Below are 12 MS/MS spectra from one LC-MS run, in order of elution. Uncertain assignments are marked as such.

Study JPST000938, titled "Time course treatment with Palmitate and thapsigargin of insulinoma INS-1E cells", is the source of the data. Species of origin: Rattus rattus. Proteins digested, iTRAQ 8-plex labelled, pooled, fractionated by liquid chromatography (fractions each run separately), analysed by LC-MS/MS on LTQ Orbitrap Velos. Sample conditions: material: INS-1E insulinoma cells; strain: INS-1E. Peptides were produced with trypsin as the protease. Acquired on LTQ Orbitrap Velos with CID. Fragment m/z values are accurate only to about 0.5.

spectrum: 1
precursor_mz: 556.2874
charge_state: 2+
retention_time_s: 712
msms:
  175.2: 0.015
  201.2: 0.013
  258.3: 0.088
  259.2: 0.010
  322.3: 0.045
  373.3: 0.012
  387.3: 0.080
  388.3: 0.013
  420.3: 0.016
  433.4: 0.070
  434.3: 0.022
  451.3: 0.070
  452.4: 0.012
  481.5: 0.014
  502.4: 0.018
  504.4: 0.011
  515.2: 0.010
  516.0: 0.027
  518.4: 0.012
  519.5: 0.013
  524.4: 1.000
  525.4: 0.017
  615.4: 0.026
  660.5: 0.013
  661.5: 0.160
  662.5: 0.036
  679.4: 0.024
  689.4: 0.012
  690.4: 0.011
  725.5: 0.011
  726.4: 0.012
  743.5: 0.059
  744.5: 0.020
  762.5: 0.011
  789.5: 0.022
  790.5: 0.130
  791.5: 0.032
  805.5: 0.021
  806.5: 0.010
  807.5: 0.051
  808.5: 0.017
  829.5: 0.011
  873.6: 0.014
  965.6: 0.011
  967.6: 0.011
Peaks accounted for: none made
Call: unassigned

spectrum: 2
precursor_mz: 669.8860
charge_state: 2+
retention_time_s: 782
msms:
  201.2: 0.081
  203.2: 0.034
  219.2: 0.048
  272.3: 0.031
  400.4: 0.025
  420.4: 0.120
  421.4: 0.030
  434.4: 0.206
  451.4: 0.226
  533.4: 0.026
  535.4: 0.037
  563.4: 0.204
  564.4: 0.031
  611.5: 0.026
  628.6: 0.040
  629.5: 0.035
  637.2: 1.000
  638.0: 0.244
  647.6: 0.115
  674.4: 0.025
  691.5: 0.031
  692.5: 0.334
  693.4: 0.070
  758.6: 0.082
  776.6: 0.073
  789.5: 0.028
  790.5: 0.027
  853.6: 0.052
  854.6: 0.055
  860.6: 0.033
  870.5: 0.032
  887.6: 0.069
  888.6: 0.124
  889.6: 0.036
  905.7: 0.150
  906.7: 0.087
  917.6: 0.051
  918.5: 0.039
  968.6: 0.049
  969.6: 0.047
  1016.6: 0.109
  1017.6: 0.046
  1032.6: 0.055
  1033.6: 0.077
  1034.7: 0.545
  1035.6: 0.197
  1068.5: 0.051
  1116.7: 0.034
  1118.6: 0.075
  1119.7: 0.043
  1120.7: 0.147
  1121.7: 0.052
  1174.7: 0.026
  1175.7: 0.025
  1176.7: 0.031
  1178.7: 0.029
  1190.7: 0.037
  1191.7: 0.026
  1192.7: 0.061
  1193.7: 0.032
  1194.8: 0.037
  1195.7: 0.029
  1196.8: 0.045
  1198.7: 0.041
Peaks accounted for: 563.4 = y4+, 905.7 = y7+ +QTL, 434.4 = b1+ +[iTRAQ8plex]-E, 776.6 = b4+ +QTL, 887.6 = y7-H2O+, 888.6 = y7-NH3+, 758.6 = b4-H2O+, 564.4 = y4+ iso1, 906.7 = y7+ iso1
Call: [iTRAQ8plex]-EQTLLQFR [tentative]

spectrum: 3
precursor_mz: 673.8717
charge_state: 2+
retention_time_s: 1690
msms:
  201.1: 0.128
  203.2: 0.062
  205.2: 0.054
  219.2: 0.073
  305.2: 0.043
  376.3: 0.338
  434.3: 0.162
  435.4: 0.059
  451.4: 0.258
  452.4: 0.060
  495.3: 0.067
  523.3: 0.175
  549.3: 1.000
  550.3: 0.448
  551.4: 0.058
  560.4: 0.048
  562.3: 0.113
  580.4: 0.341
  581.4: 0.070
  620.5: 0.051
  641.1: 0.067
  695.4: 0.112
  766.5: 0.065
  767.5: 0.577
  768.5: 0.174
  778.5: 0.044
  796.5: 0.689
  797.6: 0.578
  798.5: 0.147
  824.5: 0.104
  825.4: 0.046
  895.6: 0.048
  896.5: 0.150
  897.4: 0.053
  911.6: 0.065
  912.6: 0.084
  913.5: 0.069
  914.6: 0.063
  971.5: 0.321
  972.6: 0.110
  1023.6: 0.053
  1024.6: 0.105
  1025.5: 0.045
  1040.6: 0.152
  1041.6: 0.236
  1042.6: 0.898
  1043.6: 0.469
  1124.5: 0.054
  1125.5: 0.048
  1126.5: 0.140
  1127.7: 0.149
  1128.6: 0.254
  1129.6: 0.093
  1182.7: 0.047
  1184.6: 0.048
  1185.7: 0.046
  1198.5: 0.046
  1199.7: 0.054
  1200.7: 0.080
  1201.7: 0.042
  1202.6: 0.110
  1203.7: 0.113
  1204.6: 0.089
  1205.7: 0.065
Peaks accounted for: 451.4 = y1+ +K[iTRAQ8plex], 767.5 = y4+ +GC[Carbamidomethyl]V, 895.6 = y6+ +GA, 580.4 = b3+ +[iTRAQ8plex]-M[Oxidation]GA, 896.5 = b6+ +GC[Carbamidomethyl]V, 434.3 = y1-NH3+, 562.3 = b3-H2O+, 435.4 = y1-NH3+ iso1, 581.4 = b3+ iso1, 768.5 = y4+ iso1, 897.4 = b6+ iso1
Call: [iTRAQ8plex]-M[Oxidation]GAGC[Carbamidomethyl]VK[iTRAQ8plex] [tentative]

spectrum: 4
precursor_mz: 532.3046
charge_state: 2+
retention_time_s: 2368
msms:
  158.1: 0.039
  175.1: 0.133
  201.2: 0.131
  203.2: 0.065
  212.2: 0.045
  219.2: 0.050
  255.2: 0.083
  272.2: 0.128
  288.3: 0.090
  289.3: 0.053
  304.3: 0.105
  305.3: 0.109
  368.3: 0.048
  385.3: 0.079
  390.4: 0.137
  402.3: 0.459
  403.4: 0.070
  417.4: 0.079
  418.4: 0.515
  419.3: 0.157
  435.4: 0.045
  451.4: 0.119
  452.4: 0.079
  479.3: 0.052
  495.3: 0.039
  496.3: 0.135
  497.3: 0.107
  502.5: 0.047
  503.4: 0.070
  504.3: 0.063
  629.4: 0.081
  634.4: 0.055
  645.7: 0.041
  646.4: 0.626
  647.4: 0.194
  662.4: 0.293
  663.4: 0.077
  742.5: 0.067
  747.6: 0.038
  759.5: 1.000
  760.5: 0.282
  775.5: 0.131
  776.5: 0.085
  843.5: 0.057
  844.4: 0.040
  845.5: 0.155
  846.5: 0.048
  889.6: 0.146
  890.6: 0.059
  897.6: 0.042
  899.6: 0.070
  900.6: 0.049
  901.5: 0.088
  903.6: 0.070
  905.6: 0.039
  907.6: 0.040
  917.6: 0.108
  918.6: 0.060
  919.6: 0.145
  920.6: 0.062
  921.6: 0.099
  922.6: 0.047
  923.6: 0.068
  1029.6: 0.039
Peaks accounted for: 175.1 = y1+ +R, 304.3 = y2+ +E, 646.4 = y6+, 418.4 = b1+ +[iTRAQ8plex]-I, 663.4 = b4+ +SGT, 889.6 = b6+ +PE, 158.1 = y1-NH3+, 629.4 = y6-NH3+, 742.5 = b5-H2O+, 390.4 = a1+, 419.3 = b1+ iso1, 647.4 = y6+ iso1, 890.6 = b6+ iso1
Call: [iTRAQ8plex]-ISGTPER [tentative]; [iTRAQ8plex]-PGTSLER [speculative]; [iTRAQ8plex]-LASSEPR [speculative]
Different peptides fit this precursor.

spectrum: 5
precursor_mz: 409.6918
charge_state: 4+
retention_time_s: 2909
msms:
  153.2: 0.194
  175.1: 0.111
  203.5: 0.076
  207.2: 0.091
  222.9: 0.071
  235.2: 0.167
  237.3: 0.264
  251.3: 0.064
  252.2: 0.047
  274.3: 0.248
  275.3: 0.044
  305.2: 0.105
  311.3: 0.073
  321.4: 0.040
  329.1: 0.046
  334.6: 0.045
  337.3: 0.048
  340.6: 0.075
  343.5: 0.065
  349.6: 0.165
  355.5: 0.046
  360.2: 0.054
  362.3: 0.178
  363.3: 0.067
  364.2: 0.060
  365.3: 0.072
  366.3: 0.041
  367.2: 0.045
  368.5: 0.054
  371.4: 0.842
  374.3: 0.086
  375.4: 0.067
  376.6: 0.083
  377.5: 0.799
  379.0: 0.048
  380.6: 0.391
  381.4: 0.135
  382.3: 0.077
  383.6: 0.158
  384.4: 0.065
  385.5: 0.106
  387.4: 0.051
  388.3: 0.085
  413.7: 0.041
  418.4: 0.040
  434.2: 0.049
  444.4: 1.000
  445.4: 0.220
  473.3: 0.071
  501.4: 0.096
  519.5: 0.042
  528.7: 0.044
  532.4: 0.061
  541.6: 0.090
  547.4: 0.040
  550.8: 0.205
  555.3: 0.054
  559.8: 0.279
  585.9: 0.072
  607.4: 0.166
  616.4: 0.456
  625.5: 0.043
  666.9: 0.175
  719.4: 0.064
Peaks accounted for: none made
Call: no reliable match

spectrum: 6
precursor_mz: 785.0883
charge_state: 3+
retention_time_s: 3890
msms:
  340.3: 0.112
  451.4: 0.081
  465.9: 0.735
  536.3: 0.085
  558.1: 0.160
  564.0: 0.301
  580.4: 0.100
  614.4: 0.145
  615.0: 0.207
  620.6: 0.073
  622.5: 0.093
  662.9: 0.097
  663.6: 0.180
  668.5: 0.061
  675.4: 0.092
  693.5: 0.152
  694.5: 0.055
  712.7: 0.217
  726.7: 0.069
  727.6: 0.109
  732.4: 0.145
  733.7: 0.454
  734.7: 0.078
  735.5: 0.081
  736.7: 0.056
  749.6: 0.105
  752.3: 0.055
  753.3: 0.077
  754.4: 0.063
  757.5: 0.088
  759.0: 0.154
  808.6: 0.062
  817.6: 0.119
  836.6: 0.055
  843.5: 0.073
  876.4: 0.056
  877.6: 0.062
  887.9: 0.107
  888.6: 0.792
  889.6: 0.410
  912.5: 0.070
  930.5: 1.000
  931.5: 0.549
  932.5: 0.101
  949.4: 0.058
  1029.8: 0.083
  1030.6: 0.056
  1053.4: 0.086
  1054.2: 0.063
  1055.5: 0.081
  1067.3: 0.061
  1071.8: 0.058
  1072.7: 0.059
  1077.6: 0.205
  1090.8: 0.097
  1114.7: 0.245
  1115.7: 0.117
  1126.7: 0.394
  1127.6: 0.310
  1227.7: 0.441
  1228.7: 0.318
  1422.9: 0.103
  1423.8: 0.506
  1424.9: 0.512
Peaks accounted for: none made
Call: not identified

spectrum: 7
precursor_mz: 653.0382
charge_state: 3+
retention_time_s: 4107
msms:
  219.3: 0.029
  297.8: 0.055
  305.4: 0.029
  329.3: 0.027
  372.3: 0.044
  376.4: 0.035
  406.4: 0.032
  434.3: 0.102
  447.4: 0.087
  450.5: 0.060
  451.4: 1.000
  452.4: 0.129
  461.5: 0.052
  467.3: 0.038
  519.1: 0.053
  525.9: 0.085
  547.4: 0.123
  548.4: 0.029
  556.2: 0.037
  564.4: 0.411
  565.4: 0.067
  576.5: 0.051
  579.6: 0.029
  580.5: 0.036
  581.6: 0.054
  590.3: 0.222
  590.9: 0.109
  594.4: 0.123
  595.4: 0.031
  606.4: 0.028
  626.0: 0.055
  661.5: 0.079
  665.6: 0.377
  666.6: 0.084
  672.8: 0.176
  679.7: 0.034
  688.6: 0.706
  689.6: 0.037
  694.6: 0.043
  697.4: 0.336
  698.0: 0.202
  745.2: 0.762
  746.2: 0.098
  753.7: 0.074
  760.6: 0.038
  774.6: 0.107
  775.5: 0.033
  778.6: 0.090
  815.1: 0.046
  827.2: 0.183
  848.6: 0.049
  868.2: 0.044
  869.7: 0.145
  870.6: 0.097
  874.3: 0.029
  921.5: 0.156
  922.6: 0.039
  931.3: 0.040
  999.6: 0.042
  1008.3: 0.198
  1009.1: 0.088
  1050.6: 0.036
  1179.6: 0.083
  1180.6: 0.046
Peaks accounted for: 451.4 = y1+ +K[iTRAQ8plex], 564.4 = y2+ +I, 665.6 = y3+ +T, 778.6 = y4+ +L, 434.3 = b1+ +[iTRAQ8plex]-E, 594.4 = b2+ +C[Carbamidomethyl], 1179.6 = b7+, 590.3 = b7++, 697.4 = b9++ +LT, 547.4 = y2-NH3+, 760.6 = y4-H2O+, 688.6 = b9-H2O++, 745.2 = b10-H2O++, 406.4 = a1+, 452.4 = y1+ iso1, 548.4 = y2-NH3+ iso1, 565.4 = y2+ iso1, 595.4 = b2+ iso1, 666.6 = y3+ iso1, 1180.6 = b7+ iso1
Call: [iTRAQ8plex]-EC[Carbamidomethyl]SHITFLTIK[iTRAQ8plex] [fair]

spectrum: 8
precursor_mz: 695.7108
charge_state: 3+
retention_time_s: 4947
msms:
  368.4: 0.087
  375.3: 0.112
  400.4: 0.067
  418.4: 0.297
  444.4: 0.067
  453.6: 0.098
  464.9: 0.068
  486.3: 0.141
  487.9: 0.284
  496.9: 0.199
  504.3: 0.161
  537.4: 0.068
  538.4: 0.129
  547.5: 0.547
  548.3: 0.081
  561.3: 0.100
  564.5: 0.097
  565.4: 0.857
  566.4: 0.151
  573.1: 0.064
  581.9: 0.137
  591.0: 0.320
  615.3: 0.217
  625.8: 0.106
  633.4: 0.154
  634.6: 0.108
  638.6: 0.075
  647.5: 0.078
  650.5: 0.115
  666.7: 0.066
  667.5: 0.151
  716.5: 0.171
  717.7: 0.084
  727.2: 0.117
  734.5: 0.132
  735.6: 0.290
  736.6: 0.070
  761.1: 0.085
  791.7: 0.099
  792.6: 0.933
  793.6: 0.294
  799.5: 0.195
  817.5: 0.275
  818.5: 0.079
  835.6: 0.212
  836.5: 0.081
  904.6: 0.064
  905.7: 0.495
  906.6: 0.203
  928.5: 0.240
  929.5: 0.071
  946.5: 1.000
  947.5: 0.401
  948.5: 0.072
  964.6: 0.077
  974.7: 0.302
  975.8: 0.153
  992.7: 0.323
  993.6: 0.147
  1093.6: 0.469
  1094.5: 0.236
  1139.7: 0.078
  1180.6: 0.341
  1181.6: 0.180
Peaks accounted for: 565.4 = y3+ +GGK[iTRAQ8plex], 625.8 = y12++, 564.5 = b3+ +[iTRAQ8plex]-MAG, 734.5 = b5+ +IG, 835.6 = b6+ +T, 761.1 = b15++, 716.5 = b5-H2O+, 817.5 = b6-H2O+, 666.7 = b12-H2O++, 566.4 = y3+ iso1, 818.5 = b6-H2O+ iso1, 836.5 = b6+ iso1
Call: [iTRAQ8plex]-MAGIGTGEASLGGGGGGK[iTRAQ8plex] [fair]

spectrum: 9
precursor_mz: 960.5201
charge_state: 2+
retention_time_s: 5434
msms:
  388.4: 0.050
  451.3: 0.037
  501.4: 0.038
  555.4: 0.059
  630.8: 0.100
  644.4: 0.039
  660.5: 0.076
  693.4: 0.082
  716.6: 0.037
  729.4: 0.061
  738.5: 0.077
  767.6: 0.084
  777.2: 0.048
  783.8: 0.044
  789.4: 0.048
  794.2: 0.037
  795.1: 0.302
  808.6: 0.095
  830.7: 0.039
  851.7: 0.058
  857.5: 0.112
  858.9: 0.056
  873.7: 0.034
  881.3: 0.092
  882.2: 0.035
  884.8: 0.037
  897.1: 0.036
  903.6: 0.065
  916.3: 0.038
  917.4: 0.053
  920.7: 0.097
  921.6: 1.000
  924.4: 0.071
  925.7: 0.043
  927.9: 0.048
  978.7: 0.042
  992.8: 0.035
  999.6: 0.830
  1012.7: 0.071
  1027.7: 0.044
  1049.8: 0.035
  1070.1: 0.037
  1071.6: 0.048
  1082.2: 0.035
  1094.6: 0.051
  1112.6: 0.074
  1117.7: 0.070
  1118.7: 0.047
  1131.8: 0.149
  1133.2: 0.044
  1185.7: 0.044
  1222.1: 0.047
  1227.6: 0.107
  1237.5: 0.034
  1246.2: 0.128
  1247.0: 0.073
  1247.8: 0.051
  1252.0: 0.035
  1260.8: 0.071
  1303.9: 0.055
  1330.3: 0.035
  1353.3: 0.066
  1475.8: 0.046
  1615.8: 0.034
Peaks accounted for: none made
Call: unidentified

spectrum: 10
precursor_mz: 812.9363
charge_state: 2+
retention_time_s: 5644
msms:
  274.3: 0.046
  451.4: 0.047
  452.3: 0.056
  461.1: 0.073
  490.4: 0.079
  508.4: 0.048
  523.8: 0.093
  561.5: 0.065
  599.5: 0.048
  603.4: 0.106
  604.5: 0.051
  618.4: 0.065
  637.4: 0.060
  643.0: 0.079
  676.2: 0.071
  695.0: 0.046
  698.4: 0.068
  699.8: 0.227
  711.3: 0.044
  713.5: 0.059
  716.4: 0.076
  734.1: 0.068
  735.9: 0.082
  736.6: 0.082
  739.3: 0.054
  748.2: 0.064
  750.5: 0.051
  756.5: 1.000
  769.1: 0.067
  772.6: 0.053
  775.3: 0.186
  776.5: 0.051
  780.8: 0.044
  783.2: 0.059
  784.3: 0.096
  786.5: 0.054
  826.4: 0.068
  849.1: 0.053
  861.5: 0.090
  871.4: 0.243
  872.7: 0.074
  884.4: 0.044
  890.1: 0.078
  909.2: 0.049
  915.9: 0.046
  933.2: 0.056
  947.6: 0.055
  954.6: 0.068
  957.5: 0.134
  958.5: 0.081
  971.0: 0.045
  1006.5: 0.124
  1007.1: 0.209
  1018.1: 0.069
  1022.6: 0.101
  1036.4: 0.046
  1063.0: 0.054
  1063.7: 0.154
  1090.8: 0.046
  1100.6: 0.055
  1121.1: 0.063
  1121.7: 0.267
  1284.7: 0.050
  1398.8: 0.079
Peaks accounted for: none made
Call: none found

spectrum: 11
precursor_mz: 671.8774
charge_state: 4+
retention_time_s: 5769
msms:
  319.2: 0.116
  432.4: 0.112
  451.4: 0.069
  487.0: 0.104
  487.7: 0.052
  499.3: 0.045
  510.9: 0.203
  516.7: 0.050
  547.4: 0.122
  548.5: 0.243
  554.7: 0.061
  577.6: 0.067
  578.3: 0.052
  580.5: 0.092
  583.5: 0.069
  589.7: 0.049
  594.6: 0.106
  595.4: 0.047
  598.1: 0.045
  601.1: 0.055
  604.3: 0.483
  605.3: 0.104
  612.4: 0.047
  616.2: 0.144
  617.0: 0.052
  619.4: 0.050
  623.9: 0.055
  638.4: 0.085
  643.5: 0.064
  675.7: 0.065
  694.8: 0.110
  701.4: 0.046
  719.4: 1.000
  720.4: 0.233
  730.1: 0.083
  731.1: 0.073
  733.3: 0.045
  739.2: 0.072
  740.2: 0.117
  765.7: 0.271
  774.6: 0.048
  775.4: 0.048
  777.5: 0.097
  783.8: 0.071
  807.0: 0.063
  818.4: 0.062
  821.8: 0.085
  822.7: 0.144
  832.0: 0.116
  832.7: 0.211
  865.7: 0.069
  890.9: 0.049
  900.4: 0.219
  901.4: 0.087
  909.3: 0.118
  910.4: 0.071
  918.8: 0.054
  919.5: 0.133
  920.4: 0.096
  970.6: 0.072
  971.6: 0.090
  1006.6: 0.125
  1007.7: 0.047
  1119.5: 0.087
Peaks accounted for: none made
Call: unassigned

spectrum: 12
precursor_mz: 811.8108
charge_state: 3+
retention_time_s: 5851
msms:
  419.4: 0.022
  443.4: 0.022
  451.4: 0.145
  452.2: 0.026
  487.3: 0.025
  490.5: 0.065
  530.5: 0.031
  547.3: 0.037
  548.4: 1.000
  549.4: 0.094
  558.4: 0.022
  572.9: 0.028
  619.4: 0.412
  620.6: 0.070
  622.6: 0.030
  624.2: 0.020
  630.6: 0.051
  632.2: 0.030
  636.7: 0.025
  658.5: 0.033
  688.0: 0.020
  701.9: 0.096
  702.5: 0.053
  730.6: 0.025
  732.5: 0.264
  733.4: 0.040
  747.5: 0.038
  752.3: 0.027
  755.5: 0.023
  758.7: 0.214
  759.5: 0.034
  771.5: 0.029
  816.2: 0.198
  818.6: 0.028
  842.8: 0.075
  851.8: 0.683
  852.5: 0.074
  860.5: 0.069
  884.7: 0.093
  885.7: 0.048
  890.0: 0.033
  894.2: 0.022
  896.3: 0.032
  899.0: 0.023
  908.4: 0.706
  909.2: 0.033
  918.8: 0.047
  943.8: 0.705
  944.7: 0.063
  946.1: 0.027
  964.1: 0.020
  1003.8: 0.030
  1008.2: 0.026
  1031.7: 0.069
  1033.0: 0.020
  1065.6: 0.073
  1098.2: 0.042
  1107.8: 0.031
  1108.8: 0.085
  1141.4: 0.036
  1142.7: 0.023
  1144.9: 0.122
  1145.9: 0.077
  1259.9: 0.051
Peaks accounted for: none made
Call: none found